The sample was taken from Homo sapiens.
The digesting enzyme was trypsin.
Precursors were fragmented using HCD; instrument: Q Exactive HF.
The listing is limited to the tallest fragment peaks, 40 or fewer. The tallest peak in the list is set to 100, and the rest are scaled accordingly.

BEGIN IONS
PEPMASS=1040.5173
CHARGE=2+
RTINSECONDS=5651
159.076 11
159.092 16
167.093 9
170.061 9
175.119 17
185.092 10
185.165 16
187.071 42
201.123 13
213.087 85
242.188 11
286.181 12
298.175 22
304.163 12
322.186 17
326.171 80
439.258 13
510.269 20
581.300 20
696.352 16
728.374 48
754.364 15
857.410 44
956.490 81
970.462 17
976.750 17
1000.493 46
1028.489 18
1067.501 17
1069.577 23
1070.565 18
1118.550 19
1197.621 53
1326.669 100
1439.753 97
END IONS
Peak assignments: 175.119 is y1, 510.269 is y4, 581.300 is y5, 728.374 is y6, 857.410 is y7, 956.490 is y8, 1069.577 is y9, 1197.621 is y10, 1326.669 is y11, 1439.753 is y12, 187.071 is b2, 754.364 is b7, 159.076 is a2, 185.092 is int PD-CO, 213.087 is int PD, 326.171 is int PDI, 439.258 is int PDII, 696.352 is int PDIIEQ
Putative IDs:
1. DAEPDIIEQLVEFAYTAR [very strong]
Mods: none | Molecular formula: C93H142N22O32 | Monoisotopic mass: 2079.0161 Da | Share of listed intensity explained: 73% | From protein: Kelch-like protein 7 (KLHL7, Q8IXQ5) | Position in protein: 89-106 | Protein's organism: Homo sapiens | Precursor neutral mass: 2079.020 Da